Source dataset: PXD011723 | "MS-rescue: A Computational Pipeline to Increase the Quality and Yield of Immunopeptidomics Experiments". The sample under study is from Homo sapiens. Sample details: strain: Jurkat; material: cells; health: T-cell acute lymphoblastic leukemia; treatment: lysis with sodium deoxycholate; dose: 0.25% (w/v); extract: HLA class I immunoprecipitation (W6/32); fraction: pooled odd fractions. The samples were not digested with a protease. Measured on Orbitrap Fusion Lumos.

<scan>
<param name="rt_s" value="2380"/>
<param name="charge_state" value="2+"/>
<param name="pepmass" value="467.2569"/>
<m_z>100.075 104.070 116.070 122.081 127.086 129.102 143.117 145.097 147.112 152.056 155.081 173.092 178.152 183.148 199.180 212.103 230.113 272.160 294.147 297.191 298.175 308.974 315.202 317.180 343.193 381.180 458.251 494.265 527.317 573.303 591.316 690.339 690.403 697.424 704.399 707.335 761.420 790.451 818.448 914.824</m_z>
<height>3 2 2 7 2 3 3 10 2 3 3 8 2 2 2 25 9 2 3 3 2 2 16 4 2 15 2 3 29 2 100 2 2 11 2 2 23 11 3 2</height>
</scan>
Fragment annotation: y1 147.112 | y2 294.147 | y3 381.180 | y4 494.265 | y5 591.316 | y6 704.399 | y7 761.420 | b2 173.092 | b3 230.113 | b4 343.193 | y1-18 129.102 | y3-64 317.180 | y5-64 527.317 | y5-18 573.303 | y7-64 697.424 | b2-18 155.081 | b3-18 212.103 | a2 145.097 | a4 315.202 | parent-18^2 458.251 | internal TGL 272.160 | internal PIS 298.175
Top candidate: ATGLPISM[+15.9949]K
How sure: confident
Alternative assignments: none
Theoretical neutral mass: 932.5001 Da | Matched intensity: 84% | Bond coverage: 7 of 8 | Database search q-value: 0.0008 | From protein: CD40 ligand (CD40LG, P29965) | Species: Homo sapiens | Measured neutral mass: 932.499 Da | Order not shown by the fragments: A1-T2